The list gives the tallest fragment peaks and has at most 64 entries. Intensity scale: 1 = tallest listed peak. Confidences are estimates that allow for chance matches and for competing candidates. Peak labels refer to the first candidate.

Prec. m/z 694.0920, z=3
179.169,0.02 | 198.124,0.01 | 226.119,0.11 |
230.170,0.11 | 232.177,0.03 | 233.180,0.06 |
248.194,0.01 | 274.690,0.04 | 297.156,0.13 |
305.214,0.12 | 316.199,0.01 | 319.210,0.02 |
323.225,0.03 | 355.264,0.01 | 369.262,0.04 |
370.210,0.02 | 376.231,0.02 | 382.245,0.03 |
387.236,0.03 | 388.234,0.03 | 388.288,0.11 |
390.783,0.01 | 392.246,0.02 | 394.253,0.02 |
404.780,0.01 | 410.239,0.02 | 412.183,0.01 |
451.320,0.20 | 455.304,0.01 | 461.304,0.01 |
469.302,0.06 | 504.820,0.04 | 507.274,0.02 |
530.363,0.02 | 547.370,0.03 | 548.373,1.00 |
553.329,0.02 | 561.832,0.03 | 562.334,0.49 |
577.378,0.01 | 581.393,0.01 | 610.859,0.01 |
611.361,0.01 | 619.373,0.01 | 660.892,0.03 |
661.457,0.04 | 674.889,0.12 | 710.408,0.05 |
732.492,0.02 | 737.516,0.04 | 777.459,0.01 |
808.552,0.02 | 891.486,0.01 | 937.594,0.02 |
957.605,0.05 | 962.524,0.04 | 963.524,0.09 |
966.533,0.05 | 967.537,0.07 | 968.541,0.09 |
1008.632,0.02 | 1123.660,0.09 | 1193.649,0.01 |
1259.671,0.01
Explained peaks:
mz,ion
451.32,y1 +K[TMTpro]
548.37,y2 +P
274.69,y2++
661.46,y3 +I
732.49,y4 +A
957.61,y6 +PQ
737.52,b1 +[TMTpro]-K[TMTpro]
369.26,b1++
808.55,b2 +A
404.78,b2++
937.59,b3 +E
469.30,b3++
1008.63,b4 +A
504.82,b4++
1123.66,b5 +D
562.33,b5++
610.86,b6++ +P
674.89,b7++ +Q
710.41,b8++ +A
530.36,y2-H2O
553.33,b5-H2O++
198.12,internal PQ-CO
226.12,internal PQ
297.16,internal PQA
410.24,internal PQAI
412.18,internal ADPQ
305.21,whole tag
611.36,b6++ isotope
Top hit: [TMTpro]-K[TMTpro]AEADPQAIPK[TMTpro] (confidence 0.99)
Mods: a TMTpro tag on the N-terminus, a TMTpro tag on K1 and a TMTpro tag on K11
Monoisotopic mass: 2079.2510 Da
Backbone bonds with an ion: 10 of 10
Protein's organism: Rattus norvegicus

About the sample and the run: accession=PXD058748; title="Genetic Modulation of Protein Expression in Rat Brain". The sample under study is from Rattus norvegicus. Recorded for this sample: material: whole brain. The protease here was trypsin. The mass spectrometer used was Orbitrap Fusion, with HCD as the fragmentation method.